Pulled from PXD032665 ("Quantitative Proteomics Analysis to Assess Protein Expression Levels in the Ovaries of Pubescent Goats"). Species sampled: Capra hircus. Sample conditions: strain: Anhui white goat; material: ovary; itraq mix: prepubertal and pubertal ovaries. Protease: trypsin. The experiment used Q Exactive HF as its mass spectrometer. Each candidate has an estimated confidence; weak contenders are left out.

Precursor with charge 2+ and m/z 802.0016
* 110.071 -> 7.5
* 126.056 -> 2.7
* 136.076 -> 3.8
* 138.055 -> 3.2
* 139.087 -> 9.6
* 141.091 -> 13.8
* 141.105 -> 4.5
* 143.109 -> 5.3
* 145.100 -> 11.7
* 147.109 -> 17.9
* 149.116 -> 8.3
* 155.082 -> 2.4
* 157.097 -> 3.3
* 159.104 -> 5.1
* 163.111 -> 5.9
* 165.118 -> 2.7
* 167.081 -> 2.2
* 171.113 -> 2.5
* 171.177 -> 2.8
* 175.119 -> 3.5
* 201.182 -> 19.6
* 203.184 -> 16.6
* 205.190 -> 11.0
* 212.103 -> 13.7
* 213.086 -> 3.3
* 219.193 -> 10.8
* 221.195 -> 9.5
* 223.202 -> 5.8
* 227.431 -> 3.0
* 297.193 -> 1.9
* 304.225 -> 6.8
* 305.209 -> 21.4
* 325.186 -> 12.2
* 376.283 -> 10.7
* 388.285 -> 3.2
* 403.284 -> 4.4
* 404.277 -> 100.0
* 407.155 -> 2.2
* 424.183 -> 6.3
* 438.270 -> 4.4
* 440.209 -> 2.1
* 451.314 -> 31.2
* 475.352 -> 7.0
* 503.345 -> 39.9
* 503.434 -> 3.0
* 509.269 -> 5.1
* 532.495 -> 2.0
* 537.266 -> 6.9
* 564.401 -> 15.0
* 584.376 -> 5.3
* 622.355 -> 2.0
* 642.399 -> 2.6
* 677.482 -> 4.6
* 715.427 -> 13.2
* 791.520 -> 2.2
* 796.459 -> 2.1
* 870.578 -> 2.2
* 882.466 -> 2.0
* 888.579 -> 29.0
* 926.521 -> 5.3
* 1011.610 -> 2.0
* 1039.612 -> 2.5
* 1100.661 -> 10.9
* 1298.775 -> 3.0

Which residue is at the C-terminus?
K = lysine.

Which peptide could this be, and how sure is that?
1. (+304.21)-VVPDPNIIK(+304.21) (99%)

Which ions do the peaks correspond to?
212.103,int. PN
213.086,int. PD
325.186,int. PNI
376.283,a1
404.277,b1
424.183,int. PDPN
438.270,int. PNII
440.209,int. DPNI
451.314,y1
475.352,a2
503.345,b2
537.266,int. PDPNI
564.401,y2
677.482,y3
715.427,b4
791.520,y4
888.579,y5
926.521,b6
1011.610,a7
1039.612,b7
1100.661,y7

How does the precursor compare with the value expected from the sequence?
Since the calculated m/z is 802.0056, the error works out to -5.0 ppm.